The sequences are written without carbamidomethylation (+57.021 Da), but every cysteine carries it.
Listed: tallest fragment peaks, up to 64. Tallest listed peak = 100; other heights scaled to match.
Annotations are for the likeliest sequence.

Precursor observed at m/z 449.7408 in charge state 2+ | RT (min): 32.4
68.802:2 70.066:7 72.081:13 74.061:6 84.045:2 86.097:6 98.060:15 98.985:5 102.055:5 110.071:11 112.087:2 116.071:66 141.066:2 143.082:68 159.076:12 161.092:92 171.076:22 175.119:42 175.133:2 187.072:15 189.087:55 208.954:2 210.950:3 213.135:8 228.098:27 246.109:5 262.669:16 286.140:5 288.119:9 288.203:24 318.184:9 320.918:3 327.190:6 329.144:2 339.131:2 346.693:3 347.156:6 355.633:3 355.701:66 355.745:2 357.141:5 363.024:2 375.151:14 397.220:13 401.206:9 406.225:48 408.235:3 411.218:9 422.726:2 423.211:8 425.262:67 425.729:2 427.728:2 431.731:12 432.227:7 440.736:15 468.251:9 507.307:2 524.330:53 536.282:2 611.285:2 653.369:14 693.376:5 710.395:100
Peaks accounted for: 72.081 -> Imm-V | 74.061 -> Imm-T | 84.045 -> Imm-E-H2O | 86.097 -> Imm-L/I | 102.055 -> Imm-E | 110.071 -> Imm-H | 112.087 -> Imm-R-NH3 | 141.066 -> int. TG-H2O | 159.076 -> int. TG | 161.092 -> a2 | 171.076 -> b2-H2O | 175.119 -> y1 | 187.072 -> int. GE | 189.087 -> b2 | 228.098 -> b3-H2O | 246.109 -> b3 | 262.669 -> y4^2 | 286.140 -> int. GEV | 288.119 -> int. TGE | 288.203 -> y2 | 318.184 -> y5-H2O^2 | 327.190 -> y5^2 | 346.693 -> y6-H2O^2 | 347.156 -> a4 | 355.701 -> y6^2 | 357.141 -> b4-H2O | 375.151 -> b4 | 397.220 -> y7-H2O^2 | 406.225 -> y7^2 | 408.235 -> y3-NH3 | 425.262 -> y3 | 440.736 -> precursor-H2O^2 | 507.307 -> y4-NH3 | 524.330 -> y4 | 653.369 -> y5 | 710.395 -> y6
Hits: {"STGEVHLR": "99%"}
Modified residues: none | Formula: C37H63N13O13 | Calculated monoisotopic mass: 897.4668 Da | Error: +0.2 ppm | Matched intensity: 76% | Cleavages seen: 7 of 7 | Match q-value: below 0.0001 | Protein match: Large ribosomal subunit protein bL32 (rpmF, Q9HZN4) | Protein's organism: Pseudomonas aeruginosa | Precursor neutral mass: 897.467 Da

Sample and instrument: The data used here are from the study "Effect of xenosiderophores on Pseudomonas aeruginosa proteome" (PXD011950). The sample analysed here came from Pseudomonas aeruginosa PAO1. Conditions of this sample: strain: PAO1; material: cell lysate; medium: iron-starvation medium. The digesting enzyme was trypsin. MS/MS acquired on Q Exactive.